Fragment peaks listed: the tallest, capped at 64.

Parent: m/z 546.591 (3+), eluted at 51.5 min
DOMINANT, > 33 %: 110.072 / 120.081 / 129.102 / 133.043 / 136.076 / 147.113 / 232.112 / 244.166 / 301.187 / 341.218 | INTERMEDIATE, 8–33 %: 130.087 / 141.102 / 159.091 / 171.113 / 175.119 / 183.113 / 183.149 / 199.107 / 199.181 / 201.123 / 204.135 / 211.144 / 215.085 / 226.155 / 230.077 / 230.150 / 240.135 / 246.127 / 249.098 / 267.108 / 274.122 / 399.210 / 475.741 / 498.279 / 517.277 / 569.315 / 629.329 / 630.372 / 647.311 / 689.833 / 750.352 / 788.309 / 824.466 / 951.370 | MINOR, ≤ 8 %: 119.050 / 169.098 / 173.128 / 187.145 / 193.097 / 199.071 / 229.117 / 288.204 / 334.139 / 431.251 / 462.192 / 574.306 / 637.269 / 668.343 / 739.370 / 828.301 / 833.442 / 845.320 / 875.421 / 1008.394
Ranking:
1. C(cam)VNH(cam)YGGYLC(cam)LPK (likely)
Precursor neutral mass: 1636.751 Da
Identified fragments: y1 at 147.113, y2 at 244.166, y4 at 517.277, y5 at 630.372, y11++ at 689.833, y12++ at 739.370, b6 at 788.309, b7 at 845.320, b8 at 1008.394, y1-H2O at 129.102, y1-NH3 at 130.087, y2-H2O at 226.155, b7-NH3 at 828.301, a1 at 133.043, a2 at 232.112, H immonium at 110.072, Y immonium at 136.076

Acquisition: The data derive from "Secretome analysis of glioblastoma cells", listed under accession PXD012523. The sample was taken from Homo sapiens. Sample conditions: strain: LN308 glioblastoma cell line; material: conditioned medium (secretome); medium: serum-free DMEM; extract: ethanol-precipitated proteins, tryptic digest. Digestion: trypsin. Instrument used: Q Exactive. Fragmentation used: HCD.